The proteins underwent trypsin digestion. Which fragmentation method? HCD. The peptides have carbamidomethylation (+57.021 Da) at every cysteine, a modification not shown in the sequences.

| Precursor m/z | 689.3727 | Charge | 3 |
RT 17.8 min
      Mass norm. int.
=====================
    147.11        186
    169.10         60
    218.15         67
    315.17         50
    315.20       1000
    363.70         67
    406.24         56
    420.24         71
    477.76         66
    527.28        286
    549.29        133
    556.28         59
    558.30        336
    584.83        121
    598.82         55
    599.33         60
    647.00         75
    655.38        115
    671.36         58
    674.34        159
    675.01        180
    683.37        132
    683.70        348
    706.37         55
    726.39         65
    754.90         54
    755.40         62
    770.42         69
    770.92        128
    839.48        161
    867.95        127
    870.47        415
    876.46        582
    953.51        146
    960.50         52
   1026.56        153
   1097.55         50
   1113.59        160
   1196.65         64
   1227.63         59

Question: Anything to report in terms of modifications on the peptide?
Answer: None.

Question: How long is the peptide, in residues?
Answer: Residue count: 20.

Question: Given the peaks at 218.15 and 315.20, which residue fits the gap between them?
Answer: The residue matching the gap of 97.05 is proline (P), residue mass 97.05.

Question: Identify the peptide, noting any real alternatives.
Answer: GTKRDPALNSGVSQKPDPAK
Match confidence: confident, 99%

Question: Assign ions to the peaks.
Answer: y3 (315.20) | b17 2+ (876.46) | y8 (870.47) | precursor-NH3 3+ (683.70) | b5 (558.30) | y5 (527.28) | y1 (147.11) | b8 (839.48) | y11 (1113.59) | y10 (1026.56) | b9 (953.51) | b11 2+ (549.29) | precursor-H2O 3+ (683.37) | b17-NH3 2+ (867.95) | y6 (655.38) | b8 2+ (420.24) | b15 2+ (770.42) | y2 (218.15) | b7 2+ (363.70) | b7 (726.39) | b12 (1196.65) | y15 2+ iso1 (755.40) | b12 2+ iso1 (599.33) | internal PA (169.10) | y12 (1227.63) | b12 2+ (598.82) | b14 2+ (706.37) | y15 2+ (754.90) | b19 2+ (960.50) | b11 (1097.55)

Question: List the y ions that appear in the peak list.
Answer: y1, y2, y3, y5, y6, y8, y10, y11, y12 and y15.

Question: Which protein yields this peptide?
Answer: DNA topoisomerase 2-alpha (TOP2A, P11388), residues 1440 to 1459.

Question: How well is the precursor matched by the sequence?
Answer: Error +2.3 ppm vs. calculated m/z 689.3711.

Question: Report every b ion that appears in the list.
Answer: b5, b7, b8, b9, b11, b12, b14, b15, b17 and b19.